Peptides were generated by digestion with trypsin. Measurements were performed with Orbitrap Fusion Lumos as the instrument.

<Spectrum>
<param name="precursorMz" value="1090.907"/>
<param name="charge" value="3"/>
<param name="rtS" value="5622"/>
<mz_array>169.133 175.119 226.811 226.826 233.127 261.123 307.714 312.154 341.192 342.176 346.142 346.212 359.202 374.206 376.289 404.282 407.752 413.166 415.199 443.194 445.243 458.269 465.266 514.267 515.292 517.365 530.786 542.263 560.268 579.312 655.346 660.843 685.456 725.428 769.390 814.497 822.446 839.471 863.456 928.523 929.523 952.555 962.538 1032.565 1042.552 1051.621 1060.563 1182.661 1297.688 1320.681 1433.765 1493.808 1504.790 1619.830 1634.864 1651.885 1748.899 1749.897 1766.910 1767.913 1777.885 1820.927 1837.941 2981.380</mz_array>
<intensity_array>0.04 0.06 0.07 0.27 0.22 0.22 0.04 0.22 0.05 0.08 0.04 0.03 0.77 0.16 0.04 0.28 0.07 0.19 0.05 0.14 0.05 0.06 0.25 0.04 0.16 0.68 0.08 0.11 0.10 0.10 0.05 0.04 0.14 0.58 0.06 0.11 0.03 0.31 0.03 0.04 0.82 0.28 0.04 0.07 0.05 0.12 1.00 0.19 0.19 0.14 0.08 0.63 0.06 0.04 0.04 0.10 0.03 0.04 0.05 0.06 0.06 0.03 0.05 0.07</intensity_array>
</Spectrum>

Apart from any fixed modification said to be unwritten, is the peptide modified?
Yes, the peptide bears a TMTpro tag on the N-terminus.

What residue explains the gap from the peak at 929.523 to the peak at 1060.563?
The gap is 131.040, which matches methionine (M), residue mass 131.040.

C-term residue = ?
It is arginine (R).

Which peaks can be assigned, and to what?
175.12 (y1), 359.20 (y3), 458.27 (y4), 515.29 (y5), 725.43 (y7), 839.47 (y8), 952.56 (y9), 1051.62 (y10), 1182.66 (y11), 1297.69 (y12), 1493.81 (y14), 1651.89 (y16), 1766.91 (y17), 1837.94 (y18), 404.28 (b1), 517.37 (b2), 685.46 (b4), 814.50 (b5), 929.52 (b6), 1060.56 (b7), 1320.68 (b9), 1433.77 (b10), 1504.79 (b11), 1619.83 (b12), 1777.89 (b14), 341.19 (y3-H2O), 342.18 (y3-NH3), 822.45 (y8-NH3), 1634.86 (y16-NH3), 1748.90 (y17-H2O), 1820.93 (y18-NH3), 1042.55 (b7-H2O), 376.29 (a1), 1032.57 (a7), 1749.90 (a14), 233.13 (int(PY-CO)), 261.12 (int(PY)), 312.15 (int(PVD)), 346.14 (int(VDM)), 374.21 (int(PYL)), 413.17 (int(PAED)), 443.19 (int(PVDM)), 445.24 (int(PYLA)), 542.26 (int(PVDMV)), 560.27 (int(PYLAD)), 655.35 (int(PVDMVL)), 1767.91 (y17 iso1)

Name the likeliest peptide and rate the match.
[TMTpro]-VLPAEDMPYLADGTPVDMVLNPLGVPSR
Estimated probability: 0.99

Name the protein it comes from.
DNA-directed RNA polymerase subunit beta (rpoB, Q6MJ09), residues 1120 to 1147.

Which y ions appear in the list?
y1, y3, y4, y5, y7, y8, y9, y10, y11, y12, y14, y16, y17 and y18.